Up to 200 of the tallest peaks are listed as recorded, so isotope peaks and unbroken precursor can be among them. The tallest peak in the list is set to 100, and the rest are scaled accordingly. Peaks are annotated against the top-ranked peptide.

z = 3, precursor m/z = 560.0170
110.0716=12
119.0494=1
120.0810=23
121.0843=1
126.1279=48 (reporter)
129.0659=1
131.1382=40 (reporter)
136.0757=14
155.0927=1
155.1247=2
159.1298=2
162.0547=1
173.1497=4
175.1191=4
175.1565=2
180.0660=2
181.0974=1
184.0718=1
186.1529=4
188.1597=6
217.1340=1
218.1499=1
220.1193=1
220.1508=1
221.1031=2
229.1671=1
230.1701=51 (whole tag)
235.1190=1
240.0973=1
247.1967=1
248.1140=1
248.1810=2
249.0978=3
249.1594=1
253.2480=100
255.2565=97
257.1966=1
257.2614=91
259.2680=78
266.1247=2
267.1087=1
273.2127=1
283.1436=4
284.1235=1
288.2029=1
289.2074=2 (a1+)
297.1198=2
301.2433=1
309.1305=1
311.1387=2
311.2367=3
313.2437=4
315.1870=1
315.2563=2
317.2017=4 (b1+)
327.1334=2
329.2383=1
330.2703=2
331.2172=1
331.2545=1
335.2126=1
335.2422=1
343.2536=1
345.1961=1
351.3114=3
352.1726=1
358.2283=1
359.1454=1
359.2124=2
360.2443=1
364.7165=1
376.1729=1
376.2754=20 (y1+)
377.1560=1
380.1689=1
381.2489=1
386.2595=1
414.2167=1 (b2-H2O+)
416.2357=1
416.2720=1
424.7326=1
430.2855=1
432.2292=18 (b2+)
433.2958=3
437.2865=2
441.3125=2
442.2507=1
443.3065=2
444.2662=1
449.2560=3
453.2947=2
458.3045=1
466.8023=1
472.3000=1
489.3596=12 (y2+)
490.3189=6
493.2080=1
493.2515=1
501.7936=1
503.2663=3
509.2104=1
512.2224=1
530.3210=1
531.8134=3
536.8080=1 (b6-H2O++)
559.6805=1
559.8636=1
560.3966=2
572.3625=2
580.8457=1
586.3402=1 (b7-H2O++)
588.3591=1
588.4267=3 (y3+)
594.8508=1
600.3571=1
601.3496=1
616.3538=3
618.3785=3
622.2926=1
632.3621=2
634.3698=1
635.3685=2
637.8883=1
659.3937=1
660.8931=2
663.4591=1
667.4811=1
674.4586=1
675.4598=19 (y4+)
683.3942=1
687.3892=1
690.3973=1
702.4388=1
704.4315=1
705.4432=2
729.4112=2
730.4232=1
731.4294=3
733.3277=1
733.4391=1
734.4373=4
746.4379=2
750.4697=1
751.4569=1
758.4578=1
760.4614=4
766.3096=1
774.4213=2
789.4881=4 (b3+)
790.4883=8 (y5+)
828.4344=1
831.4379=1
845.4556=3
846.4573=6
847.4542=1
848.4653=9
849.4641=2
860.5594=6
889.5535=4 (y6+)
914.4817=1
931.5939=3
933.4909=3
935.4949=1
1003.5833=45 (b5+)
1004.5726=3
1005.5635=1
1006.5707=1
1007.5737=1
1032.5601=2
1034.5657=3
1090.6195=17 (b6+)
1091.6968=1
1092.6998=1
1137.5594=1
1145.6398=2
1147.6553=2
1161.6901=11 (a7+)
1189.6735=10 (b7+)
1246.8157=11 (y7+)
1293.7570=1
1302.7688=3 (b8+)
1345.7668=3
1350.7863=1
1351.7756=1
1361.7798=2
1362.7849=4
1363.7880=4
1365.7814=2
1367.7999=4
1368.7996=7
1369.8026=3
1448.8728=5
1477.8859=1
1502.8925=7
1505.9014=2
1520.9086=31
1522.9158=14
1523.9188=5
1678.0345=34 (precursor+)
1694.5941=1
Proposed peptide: [TMT6plex]-SDK[TMT6plex]VDSVLK[TMT6plex]
How sure: firm
Alternatives: none in contention
PTMs: a TMT 6/10/11-plex tag on the N-terminus, a TMT 6/10/11-plex tag on K3 and a TMT 6/10/11-plex tag on K9
Molecular formula: C66[13C]12H135N14[15N]3O22
Monoisotopic mass: 1677.0281 Da
Error: +0.6 ppm
Share of listed intensity explained: 33%
Bond coverage: 8 of 8
From protein: Uncharacterized GPI-anchored protein At5g19230-like domain-containing protein (KIW84_030485, A0A9D4XPV0)
Measured neutral mass: 1677.029 Da
Termini: one end was not made by the enzyme

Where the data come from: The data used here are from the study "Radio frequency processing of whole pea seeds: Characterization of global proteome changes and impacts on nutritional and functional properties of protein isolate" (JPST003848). The biological material was derived from Lathyrus oleraceus subsp. oleraceus. Sample conditions: material: seed protein isolate. Protein cleavage by trypsin. Spectrometer: Q Exactive.